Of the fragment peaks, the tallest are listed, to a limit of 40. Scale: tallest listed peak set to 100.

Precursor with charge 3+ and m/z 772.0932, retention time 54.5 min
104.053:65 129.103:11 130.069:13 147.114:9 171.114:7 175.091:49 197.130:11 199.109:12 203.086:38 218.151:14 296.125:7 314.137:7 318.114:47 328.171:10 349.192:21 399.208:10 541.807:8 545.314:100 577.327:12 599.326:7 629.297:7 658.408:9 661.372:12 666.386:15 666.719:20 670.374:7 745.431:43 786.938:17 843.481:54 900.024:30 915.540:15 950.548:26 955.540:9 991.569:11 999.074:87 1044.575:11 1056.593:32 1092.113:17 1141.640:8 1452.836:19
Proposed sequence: MADPTIIQRIMEAVSIPVMAK
Probability correct: 0.90
Matched intensity: 87%
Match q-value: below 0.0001
Protein's organism: Acididesulfobacillus acetoxydans
Neutral mass: 2313.258 Da
Marked peaks: 104.053 [immonium M] | 129.103 [y1-H2O+] | 147.114 [y1+] | 171.114 [int AV] | 175.091 [a2+] | 197.130 [int PV] | 199.109 [int PT] | 203.086 [b2+] | 218.151 [y2+] | 296.125 [int DPT-H2O] | 314.137 [int DPT] | 318.114 [b3+] | 328.171 [int PVM] | 349.192 [y3+] | 399.208 [int PVMA] | 545.314 [y5+] | 629.297 [b6+] | 666.386 [y18+++] | 666.719 [y18+++ M+1] | 745.431 [y7+] | 786.938 [y14++] | 843.481 [y15++] | 900.024 [y16++] | 915.540 [y9+] | 950.548 [y17++] | 999.074 [y18++] | 1044.575 [y10+] | 1056.593 [y19++] | 1092.113 [y20++]

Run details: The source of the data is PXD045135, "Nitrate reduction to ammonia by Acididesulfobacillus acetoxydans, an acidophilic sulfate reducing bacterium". Biological source: Acididesulfobacillus acetoxydans. Digested with trypsin. Acquired on Orbitrap Exploris 480 with HCD.